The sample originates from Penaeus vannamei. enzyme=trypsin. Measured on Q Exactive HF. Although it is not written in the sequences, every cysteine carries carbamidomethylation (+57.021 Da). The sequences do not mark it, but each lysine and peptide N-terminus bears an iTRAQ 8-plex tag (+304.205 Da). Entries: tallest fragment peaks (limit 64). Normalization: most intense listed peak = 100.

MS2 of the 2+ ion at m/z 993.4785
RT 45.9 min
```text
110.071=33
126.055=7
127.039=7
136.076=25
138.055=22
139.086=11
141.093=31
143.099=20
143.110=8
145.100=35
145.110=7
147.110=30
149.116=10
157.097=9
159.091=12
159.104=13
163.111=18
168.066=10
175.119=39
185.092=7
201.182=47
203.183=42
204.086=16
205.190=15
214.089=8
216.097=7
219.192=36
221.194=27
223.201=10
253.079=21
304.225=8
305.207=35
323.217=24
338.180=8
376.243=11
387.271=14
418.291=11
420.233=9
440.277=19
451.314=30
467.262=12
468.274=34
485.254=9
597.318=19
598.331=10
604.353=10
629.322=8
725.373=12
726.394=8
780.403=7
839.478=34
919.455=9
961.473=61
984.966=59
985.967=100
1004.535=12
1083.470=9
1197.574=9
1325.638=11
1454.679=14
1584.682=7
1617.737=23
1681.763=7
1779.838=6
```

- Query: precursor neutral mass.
  Taking the proton mass 1.00728 off the m/z and then multiplying by 2 gives 1984.942 Da.

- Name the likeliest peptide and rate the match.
  1. YEQCM(ox)DLQLFYR - 0.99

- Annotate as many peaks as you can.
  m/z 961.47: precursor-CH4SO 2+
m/z 984.97: precursor-NH3 2+
m/z 175.12: y1
m/z 839.48: y6
m/z 468.27: b1
m/z 136.08: Y immonium
m/z 440.28: a1
m/z 597.32: b2
m/z 1454.68: y11-CH4SO
m/z 725.37: b3
m/z 1325.64: y10-CH4SO
m/z 598.33: y4
m/z 485.25: y3
m/z 1083.47: b6-CH4SO
m/z 1197.57: y9-CH4SO
m/z 338.18: y2
m/z 726.39: y5

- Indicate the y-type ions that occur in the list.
  y1, y2, y3, y4, y5 and y6.

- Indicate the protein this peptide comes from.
  Spectrin alpha chain (C7M84_018870, A0A3R7LUE4), residues 467 to 478.

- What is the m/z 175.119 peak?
  Peak at m/z 175.119, assigned y1: the last residue (R), charge 1+.

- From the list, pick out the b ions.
  b1, b2 and b3.